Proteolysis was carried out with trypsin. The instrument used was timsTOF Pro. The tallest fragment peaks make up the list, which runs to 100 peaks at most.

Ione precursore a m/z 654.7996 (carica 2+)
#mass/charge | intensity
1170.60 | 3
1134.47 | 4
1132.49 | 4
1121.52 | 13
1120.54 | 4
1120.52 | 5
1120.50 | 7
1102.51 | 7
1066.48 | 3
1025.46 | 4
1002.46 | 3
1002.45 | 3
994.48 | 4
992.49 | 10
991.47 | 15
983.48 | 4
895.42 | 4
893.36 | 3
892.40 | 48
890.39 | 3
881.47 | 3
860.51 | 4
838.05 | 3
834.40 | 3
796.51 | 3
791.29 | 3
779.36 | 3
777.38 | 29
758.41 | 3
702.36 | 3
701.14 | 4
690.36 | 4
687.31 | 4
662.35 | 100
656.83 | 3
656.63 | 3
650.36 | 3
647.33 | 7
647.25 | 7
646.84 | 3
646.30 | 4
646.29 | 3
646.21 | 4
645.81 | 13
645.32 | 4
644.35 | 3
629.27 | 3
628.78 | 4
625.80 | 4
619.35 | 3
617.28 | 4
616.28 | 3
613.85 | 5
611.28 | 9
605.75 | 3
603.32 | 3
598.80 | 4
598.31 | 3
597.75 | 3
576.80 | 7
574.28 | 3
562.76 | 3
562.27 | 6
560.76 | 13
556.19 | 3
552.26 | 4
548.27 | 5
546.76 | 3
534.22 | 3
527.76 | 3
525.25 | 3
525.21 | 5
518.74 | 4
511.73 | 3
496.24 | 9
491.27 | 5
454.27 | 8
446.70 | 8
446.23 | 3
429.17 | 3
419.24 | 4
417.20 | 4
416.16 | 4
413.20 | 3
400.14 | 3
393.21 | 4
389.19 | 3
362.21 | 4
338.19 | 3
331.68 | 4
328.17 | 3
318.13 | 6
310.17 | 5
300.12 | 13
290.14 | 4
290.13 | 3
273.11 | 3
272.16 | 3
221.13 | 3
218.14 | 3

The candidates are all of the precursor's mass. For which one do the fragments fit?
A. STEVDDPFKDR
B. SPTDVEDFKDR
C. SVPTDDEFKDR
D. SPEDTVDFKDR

A, i.e. STEVDDPFKDR. The b and y ions that match come to 14 for A, 3 for B, 2 for C and 4 for D.

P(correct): 99%
Assigned peaks:
273.11,y2-NH3
290.13,a3
290.14,y2
300.12,b3-H2O
318.13,b3
331.68,y5^2+
389.19,y6^2+
417.20,b4
446.70,y7^2+
496.24,y8^2+
560.76,y9^2+
611.28,y10^2+
644.35,y5-H2O
645.32,y5-NH3
646.29,parent-NH3^2+
647.25,b6
662.35,y5
777.38,y6
892.40,y7
991.47,y8
1102.51,y9-H2O
1120.52,y9
1134.47,b10